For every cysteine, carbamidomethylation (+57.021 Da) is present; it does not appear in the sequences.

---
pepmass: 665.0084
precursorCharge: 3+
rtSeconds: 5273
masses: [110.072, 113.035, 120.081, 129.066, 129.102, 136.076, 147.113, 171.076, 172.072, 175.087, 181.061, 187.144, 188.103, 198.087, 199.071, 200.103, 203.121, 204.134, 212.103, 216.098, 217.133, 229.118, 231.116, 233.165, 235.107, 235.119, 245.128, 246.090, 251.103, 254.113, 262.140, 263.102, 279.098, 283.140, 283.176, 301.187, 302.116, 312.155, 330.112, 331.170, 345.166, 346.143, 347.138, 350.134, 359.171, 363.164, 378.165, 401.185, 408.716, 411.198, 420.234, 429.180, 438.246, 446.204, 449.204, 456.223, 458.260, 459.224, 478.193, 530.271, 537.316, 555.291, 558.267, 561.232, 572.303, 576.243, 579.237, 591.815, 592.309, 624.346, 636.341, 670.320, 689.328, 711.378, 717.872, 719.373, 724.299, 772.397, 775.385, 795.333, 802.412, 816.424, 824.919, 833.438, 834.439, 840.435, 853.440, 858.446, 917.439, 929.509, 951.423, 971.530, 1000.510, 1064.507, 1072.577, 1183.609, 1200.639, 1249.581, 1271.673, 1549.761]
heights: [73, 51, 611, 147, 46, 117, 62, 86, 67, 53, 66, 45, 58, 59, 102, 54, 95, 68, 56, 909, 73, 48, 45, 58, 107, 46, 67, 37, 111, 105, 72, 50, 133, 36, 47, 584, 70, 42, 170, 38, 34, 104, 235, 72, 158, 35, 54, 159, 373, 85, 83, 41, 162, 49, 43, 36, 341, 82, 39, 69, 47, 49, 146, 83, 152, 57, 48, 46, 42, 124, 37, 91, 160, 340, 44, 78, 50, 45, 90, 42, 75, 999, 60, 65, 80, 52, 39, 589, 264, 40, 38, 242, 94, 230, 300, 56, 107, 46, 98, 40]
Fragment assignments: y1 = 147.113, y2 = 262.140, y4 = 458.260, y5 = 572.303, y6 = 719.373, y7 = 816.424, y7++ = 408.716, y8 = 929.509, b4 = 576.243, b5 = 689.328, b5++ = 345.166, b6 = 802.412, b7 = 917.439, b7++ = 459.224, b8 = 1064.507, y1-H2O = 129.102, b2-NH3 = 283.140, b7-CH4SO = 853.440, b8-CH4SO = 1000.510, internal-PVD = 312.155, internal-PFN = 359.171, internal-PFNP = 456.223, internal-PFNPV = 555.291, internal-PFNPVD = 670.320, imm F = 120.081
Shortlist:
- K[+114.0429]GM[+15.9949]ELLDFIPFNPVDK	99%
Modified residues: a diglycine remnant of ubiquitin on K1 and oxidation on M3 | Error: +0.4 ppm | Matched intensity: 34% | Cleavages seen: 11 of 15 | Precursor neutral mass: 1992.003 Da | Order taken from the database: K1-E4, P13-V14
Probably mixed in: TNMVDYAQTLFSSVHPGK [z=3] - y2 = 204.134, b2 = 216.098, y3 = 301.187, b3 = 347.138, y4 = 438.246, b4 = 446.204, y5 = 537.316, b5 = 561.232, y6 = 624.346, y7 = 711.378, b6 = 724.299, b7 = 795.333, y8 = 858.446, y9 = 971.530, y10 = 1072.577, y11 = 1200.639, y12 = 1271.673, y14 = 1549.761

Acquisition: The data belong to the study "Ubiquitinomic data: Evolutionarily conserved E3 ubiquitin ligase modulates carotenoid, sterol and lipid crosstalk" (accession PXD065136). Source species: Phaffia rhodozyma. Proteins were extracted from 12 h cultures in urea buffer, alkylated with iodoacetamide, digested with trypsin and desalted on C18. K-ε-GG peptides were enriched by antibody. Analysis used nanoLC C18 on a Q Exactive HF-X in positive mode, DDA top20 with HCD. Conditions of this sample: strain: CBS 6938; genotype: wild type; material: cells; time: 12 h culture; extract: K-ε-GG ubiquitin remnant peptide enrichment. Digest: trypsin. Fragmentation: HCD; instrument: Q Exactive HF-X.